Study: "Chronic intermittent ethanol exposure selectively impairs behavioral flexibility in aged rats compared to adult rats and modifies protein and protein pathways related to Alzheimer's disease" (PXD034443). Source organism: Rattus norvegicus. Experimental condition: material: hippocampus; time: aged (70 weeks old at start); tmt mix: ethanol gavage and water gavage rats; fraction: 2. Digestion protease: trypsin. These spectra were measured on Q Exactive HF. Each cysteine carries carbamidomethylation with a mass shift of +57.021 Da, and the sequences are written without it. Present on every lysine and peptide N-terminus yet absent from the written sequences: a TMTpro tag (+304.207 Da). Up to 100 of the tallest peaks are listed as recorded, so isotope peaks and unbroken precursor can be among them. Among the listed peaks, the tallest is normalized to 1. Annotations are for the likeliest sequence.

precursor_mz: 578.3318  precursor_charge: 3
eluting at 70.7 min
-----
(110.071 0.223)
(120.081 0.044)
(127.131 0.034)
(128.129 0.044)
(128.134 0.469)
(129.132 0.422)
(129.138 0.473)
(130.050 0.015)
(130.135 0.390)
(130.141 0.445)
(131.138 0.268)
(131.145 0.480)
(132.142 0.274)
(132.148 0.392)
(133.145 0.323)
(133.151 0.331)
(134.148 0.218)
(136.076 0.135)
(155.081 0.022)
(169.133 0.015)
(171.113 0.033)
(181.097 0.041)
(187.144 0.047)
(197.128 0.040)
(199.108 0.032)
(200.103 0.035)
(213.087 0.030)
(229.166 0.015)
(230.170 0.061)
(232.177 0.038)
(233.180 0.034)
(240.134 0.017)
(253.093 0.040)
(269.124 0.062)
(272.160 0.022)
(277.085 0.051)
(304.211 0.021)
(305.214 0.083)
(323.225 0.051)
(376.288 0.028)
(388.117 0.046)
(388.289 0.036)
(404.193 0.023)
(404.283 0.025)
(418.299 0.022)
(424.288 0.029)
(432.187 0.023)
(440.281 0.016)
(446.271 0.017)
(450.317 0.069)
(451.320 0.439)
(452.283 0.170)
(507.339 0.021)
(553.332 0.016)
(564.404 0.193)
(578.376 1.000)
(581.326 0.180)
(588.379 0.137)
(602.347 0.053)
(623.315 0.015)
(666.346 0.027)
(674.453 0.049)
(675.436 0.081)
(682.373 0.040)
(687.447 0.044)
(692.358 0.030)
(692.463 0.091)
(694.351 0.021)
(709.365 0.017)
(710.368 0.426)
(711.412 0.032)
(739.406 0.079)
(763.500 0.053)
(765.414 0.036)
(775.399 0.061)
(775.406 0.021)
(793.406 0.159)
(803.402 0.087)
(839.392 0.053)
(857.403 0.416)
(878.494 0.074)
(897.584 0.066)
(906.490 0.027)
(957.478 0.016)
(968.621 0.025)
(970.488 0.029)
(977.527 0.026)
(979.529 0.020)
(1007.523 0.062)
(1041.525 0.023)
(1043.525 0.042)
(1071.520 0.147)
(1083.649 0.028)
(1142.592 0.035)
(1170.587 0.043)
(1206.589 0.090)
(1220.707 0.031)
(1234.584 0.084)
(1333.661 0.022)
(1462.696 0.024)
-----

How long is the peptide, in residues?
9 residues in total.

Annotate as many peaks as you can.
mz,ion
451.320,y1+ +K
564.404,y2+ +I
692.463,y3+ +Q
763.500,y4+ +A
452.283,b1+ +F
581.326,b2+ +E
710.368,b3+ +E
857.403,b4+ +M[Oxidation]
970.488,b5+ +I
1041.525,b6+ +A
674.453,y3-H2O+
675.436,y3-NH3+
692.358,b3-H2O+
793.406,b4-CH4SO+
839.392,b4-H2O+
906.490,b5-CH4SO+
977.527,b6-CH4SO+
424.288,a1+
553.332,a2+
682.373,a3+
200.103,AQ internal
277.085,EM[Oxidation] internal
120.081,imm. F
305.214,whole tag
127.131,reporter
128.129,reporter
128.134,reporter
129.132,reporter
129.138,reporter
130.135,reporter
130.141,reporter
131.138,reporter
131.145,reporter
132.142,reporter
132.148,reporter
133.145,reporter
133.151,reporter
134.148,reporter

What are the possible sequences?
FEEM[Oxidation]IAQIK, almost certain